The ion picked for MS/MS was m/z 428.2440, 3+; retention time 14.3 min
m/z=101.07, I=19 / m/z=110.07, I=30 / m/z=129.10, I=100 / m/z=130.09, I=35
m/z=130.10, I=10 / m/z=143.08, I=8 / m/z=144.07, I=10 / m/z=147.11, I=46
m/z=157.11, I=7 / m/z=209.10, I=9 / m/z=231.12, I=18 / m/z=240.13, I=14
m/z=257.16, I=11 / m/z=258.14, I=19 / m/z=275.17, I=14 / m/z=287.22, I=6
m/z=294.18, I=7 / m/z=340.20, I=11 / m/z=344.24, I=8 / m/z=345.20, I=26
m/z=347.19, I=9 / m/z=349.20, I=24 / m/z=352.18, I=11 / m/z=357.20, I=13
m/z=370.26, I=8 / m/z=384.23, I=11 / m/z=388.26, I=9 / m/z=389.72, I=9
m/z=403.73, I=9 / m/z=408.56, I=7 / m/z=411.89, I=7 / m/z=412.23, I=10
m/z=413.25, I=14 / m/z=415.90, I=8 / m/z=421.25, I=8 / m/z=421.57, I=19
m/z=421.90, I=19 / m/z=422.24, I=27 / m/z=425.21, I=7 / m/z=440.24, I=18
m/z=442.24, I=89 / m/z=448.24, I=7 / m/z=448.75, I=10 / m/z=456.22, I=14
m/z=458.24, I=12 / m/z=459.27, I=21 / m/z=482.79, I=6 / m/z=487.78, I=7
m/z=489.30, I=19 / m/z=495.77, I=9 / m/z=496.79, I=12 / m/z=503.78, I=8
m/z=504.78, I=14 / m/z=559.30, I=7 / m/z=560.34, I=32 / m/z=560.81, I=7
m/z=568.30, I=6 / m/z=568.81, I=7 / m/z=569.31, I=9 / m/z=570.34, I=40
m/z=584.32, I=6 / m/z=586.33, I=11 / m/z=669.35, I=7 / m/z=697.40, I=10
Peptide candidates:
* RLGDKH[Oxidation]ATLQK, 0.30
Measured neutral mass: 1281.710 Da
Peak annotations:
129.10 → y1-18
442.24 → b4
147.11 → y1
570.34 → b5
130.09 → y1-17
560.34 → y5
110.07 → imm H
422.24 → parent-18^3+
101.07 → imm Q
258.14 → y2-17
489.30 → y4
275.17 → y2
504.78 → b9^2+
357.20 → y6^2+
257.16 → y2-18
495.77 → b9-18^2+
388.26 → y3
569.31 → b10^2+ 13C
421.25 → y7^2+
568.81 → b10^2+
448.24 → b8^2+
425.21 → b4-17

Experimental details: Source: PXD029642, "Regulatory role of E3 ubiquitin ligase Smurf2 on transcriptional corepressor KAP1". The specimen is from Homo sapiens. Recorded for this sample: strain: HEK293T; material: cells; genotype: FLAG-KAP1 overexpression. Digestion of the proteins employed trypsin. The spectra come from Q Exactive, and fragmentation was by HCD.